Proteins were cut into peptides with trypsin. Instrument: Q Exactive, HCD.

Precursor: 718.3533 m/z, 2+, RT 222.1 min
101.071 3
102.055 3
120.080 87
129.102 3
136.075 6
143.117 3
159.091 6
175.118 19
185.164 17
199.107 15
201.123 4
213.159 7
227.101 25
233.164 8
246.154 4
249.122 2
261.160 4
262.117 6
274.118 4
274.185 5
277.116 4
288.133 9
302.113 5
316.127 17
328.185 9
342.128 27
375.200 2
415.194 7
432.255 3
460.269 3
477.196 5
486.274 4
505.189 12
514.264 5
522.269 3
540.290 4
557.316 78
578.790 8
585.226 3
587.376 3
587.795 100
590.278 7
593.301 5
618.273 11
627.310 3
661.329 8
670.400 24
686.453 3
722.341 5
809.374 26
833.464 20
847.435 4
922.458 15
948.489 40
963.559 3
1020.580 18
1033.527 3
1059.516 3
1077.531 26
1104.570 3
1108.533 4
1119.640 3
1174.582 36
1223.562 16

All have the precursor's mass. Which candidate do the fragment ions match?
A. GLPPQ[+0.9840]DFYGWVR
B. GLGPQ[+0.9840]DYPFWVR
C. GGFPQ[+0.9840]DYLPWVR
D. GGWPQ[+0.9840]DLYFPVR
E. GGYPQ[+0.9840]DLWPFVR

Answer: C
Matched b and y ions stand at 3 for A, 3 for B, 12 for C, 3 for D and 3 for E.

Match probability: 0.99
Interpreted peaks: 120.080 [Imm-F] | 136.075 [Imm-Y] | 159.091 [Imm-W] | 175.118 [y(1)] | 199.107 [internal PQ[+0.9840]-CO] | 227.101 [internal PQ[+0.9840]] | 262.117 [b(3)] | 274.185 [y(2)] | 342.128 [internal PQ[+0.9840]D] | 460.269 [y(3)] | 505.189 [internal PQ[+0.9840]DY] | 540.290 [y(4)-NH3] | 557.316 [y(4)] | 578.790 [y(9)-H2O^2+] | 585.226 [b(6)-H2O] | 587.795 [y(9)^2+] | 618.273 [internal PQ[+0.9840]DYL] | 661.329 [y(10)^2+] | 670.400 [y(5)] | 833.464 [y(6)] | 948.489 [y(7)] | 1059.516 [y(8)-H2O] | 1077.531 [y(8)] | 1174.582 [y(9)]